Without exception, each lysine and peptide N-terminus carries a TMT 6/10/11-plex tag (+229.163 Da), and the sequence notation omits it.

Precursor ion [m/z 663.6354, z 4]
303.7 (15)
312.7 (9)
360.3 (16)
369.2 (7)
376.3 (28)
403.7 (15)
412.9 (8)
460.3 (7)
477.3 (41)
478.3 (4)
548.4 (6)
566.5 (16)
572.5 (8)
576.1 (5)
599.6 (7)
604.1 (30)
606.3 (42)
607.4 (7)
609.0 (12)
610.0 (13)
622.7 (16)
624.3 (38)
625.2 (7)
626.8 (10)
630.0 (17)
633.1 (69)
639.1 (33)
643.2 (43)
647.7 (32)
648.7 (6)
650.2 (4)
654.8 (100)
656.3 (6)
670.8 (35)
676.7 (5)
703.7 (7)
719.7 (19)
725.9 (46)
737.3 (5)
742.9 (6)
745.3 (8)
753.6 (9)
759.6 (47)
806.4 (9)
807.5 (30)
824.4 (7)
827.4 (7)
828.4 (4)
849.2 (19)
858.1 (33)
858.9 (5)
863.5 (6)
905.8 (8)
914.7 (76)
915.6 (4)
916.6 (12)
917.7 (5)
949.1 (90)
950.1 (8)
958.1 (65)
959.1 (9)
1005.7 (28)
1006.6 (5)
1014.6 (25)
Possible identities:
1. LLQIIERYPEETLSLM(+15.99)TK [99%]
Modifications: oxidation on M16
Formula: C114[13C]8H205N25[15N]2O35S
Error: +3.9 ppm
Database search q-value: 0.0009
Species: Homo sapiens
Precursor neutral mass: 2650.512 Da
Order taken from the database: L1-R7, P9-E10
Fragment ions: 312.7 (y3(2+)); 369.2 (y4(2+)); 376.3 (y1); 477.3 (y2); 478.3 (y2 M+1); 548.4 (b7(2+)); 624.3 (y3); 625.2 (y3 M+1); 630.0 (b8(2+)); 737.3 (y4); 742.9 (b10(2+)); 806.4 (y5-H2O); 807.5 (b11(2+)); 824.4 (y5); 849.2 (b12-H2O(2+)); 858.1 (b12(2+)); 914.7 (b13(2+)); 949.1 (b14-H2O(2+)); 958.1 (b14(2+)); 1005.7 (b15-H2O(2+)); 1014.6 (b15(2+))

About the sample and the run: This one is from Homo sapiens. Peptides were produced with trypsin as the protease. Fragmentation by CID; spectra measured on Orbitrap Fusion Lumos. Fragment m/z values are accurate only to about 0.5.